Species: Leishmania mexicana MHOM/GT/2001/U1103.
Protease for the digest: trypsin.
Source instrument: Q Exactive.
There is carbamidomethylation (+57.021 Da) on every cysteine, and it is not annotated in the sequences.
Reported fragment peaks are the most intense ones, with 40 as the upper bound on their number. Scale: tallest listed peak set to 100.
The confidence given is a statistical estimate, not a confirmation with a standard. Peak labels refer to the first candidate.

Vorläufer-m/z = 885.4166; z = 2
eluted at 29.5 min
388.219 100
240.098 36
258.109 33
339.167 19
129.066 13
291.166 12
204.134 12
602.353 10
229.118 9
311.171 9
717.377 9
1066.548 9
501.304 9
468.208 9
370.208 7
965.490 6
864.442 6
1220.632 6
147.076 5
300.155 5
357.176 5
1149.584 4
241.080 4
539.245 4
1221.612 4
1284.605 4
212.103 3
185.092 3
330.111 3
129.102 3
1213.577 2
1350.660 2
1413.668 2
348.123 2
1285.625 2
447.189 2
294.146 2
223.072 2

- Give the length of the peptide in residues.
  The peptide is 16 residues long.

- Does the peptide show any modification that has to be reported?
  Yes. The peptide carries the following: oxidation on M6.

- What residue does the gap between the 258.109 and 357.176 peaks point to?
  The gap comes to 99.067. The residue that fits is valine (V), residue mass 99.068.

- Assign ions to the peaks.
  204.134 (y2 +GK), 291.166 (y3 +S), 388.219 (y4 +P), 501.304 (y5 +L), 602.353 (y6 +T), 717.377 (y7 +D), 864.442 (y8 +F), 965.490 (y9 +T), 1066.548 (y10 +T), 1213.577 (y11 +M[Oxidation]), 1284.605 (y12 +A), 1413.668 (y13 +E), 258.109 (b2 +EQ), 357.176 (b3 +V), 129.102 (y1-H2O), 370.208 (y4-H2O), 1149.584 (y11-CH4SO), 240.098 (b2-H2O), 241.080 (b2-NH3), 339.167 (b3-H2O), 468.208 (b4-H2O), 539.245 (b5-H2O), 185.092 (PS internal), 229.118 (VE internal), 300.155 (VEA internal), 330.111 (EAM[Oxidation]-H2O internal), 348.123 (EAM[Oxidation] internal), 447.189 (VEAM[Oxidation] internal)

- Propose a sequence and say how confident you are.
  * EQVEAM[Oxidation]TTFDTLPSGK | 99%

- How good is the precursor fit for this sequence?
  The error is -0.2 ppm, given a calculated m/z of 885.4167.